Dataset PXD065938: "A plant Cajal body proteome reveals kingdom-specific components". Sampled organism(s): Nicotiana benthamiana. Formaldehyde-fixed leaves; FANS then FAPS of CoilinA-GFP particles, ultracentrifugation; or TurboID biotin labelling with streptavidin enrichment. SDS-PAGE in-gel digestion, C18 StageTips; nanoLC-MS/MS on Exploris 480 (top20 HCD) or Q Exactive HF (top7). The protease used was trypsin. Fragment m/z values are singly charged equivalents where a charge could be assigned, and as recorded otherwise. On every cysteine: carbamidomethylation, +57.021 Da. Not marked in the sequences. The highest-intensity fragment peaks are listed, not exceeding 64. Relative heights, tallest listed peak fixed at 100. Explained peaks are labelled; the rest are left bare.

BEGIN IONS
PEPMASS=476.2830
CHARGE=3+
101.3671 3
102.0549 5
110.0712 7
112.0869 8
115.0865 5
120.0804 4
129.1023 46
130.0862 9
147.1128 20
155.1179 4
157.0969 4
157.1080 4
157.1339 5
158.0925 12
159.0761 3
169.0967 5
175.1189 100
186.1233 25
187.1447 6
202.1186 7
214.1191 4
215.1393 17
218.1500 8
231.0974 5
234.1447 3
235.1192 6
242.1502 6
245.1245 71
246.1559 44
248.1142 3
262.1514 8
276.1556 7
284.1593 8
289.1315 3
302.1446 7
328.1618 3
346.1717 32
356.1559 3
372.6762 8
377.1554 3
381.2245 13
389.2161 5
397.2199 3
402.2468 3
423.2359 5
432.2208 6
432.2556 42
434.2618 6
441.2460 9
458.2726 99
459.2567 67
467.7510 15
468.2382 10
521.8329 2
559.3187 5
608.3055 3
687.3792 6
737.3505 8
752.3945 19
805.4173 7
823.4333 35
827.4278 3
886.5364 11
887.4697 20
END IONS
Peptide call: no reliable match